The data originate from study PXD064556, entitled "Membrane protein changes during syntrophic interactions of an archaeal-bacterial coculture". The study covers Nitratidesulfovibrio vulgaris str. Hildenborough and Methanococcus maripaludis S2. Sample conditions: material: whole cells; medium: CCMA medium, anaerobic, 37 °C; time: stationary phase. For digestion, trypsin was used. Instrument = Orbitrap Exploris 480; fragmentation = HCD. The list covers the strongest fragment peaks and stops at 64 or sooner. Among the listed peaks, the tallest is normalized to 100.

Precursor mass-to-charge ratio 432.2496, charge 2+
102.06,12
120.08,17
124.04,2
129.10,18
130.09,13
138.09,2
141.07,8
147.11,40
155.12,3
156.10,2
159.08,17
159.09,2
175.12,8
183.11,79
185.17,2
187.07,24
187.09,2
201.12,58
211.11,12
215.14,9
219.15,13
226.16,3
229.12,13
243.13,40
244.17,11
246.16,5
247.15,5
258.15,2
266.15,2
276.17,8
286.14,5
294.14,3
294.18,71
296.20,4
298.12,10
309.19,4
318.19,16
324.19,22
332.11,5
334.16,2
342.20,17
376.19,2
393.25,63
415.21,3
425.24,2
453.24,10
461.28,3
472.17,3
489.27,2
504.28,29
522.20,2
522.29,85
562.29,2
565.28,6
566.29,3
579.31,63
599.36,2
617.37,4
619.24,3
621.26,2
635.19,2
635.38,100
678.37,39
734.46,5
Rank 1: EVLEVFK
Chance of being right: 99%
Modifications: none; Calculated monoisotopic mass: 862.4800 Da; Precursor error: +5.4 ppm; Cleavages seen: 5 of 6; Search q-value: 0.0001; Measured neutral mass: 862.485 Da
Interpreted peaks: {"a1": 102.06, "immonium F": 120.08, "y1-H2O": 129.10, "y1-NH3": 130.09, "y1": 147.11, "a2": 201.12, "b2-H2O": 211.11, "int LE-CO": 215.14, "int VF-CO": 219.15, "b2": 229.12, "int LE": 243.13, "int VF": 247.15, "y2-H2O": 276.17, "y2": 294.18, "y5-H2O²⁺": 309.19, "y5²⁺": 318.19, "b3-H2O": 324.19, "b3": 342.20, "int EVF": 376.19, "y3": 393.25, "b4-H2O": 453.24, "int LEVF": 489.27, "y4-H2O": 504.28, "y4": 522.29, "y5-H2O": 617.37, "y5": 635.38}